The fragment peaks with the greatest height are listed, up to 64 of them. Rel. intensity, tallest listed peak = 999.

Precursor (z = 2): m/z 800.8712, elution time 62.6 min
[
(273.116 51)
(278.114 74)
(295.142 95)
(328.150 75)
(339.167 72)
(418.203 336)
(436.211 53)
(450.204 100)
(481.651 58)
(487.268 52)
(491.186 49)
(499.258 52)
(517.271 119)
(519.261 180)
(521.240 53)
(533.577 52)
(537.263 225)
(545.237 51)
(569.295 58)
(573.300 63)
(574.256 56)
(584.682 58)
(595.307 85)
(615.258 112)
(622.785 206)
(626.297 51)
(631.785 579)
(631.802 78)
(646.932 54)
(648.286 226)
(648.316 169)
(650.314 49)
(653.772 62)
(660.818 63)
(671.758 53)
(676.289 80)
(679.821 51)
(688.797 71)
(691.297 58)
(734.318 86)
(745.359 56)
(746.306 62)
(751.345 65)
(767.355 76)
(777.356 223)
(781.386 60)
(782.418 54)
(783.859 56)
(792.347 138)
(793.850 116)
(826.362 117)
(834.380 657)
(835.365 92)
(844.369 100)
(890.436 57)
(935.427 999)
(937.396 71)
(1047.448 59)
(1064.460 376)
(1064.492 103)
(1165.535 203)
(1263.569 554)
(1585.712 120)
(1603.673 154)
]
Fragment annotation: {"418.203": "y4+", "517.271": "y5+", "648.316": "y6+", "777.356": "y7+", "834.380": "y8+", "935.427": "y9+", "1064.460": "y10+", "1165.535": "y11+", "631.785": "y12++", "688.797": "y13++", "745.359": "y14++", "339.167": "b3+", "436.211": "b4+", "537.263": "b5+", "767.355": "b7+", "273.116": "y2-NH3+", "499.258": "y5-H2O+", "1047.448": "y10-NH3+", "574.256": "y11-H2O++", "622.785": "y12-H2O++", "519.261": "b5-H2O+", "648.286": "b6-H2O+", "792.347": "parent-NH3++", "328.150": "internal PTE", "615.258": "internal PTETGE"}
Best match: [Gln->pyro-Glu]-QLNPTETGEMVAGDR
How sure: near certain, 99%
Modified residues: cyclisation to pyroglutamate on the N-terminus | Chemical formula: C65H105N19O26S | Monoisotopic mass: 1599.7199 Da | Backbone bonds with an ion: 11 of 14 | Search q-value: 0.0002 | Source protein: Serpin peptidase inhibitor, clade G (C1 inhibitor), member 1 (LOC115191959, A0A673Y844) | Position in protein: 157-171 | Neutral mass: 1599.728 Da | Order not fixed by the main ion series: A12-R15

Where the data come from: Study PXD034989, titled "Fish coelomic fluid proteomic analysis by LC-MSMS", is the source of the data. enzyme=trypsin. The mass spectrometer used for acquisition was timsTOF Pro.